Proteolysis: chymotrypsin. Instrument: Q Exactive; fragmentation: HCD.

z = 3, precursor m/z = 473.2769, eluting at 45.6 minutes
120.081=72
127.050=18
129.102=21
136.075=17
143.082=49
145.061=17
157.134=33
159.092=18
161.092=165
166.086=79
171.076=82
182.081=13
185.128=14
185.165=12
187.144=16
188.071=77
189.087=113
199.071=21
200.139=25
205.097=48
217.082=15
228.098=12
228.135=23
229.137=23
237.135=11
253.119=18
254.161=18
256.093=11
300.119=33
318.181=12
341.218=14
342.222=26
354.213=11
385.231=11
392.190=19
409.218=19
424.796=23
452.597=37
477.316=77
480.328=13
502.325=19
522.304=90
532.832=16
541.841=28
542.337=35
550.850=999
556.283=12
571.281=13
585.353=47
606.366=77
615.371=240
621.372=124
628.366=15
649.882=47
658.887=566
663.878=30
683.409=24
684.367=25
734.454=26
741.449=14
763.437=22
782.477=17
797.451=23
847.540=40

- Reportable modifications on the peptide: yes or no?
  Modifications to report: none.

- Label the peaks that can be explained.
    166.086 y1
  253.119 y2
  409.218 y3
  522.304 y4
  621.372 y5
  734.454 y6
  847.540 y7
  502.325 y8^2+
  550.850 y9^2+
  615.371 y10^2+
  658.887 y11^2+
  189.087 b2
  571.281 b5
  684.367 b6
  797.451 b7
  392.190 y3-NH3
  541.841 y9-H2O^2+
  542.337 y9-NH3^2+
  606.366 y10-H2O^2+
  649.882 y11-H2O^2+
  171.076 b2-H2O
  300.119 b3-H2O
  161.092 a2
  199.071 int. SE-H2O
  217.082 int. SE
  254.161 int. PR
  480.328 int. PRLI
  120.081 imm F

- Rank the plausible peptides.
  * TSEPRLIVIRSF | 99%

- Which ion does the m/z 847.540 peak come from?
  That peak, m/z 847.540, is y7: the last 7 residues (LIVIRSF), charge 1+.

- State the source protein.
  Eukaryotic translation initiation factor 2 subunit 3B (EIF2S3B, Q2VIR3), residues 251 to 262; number of other genes with the same peptide: 1.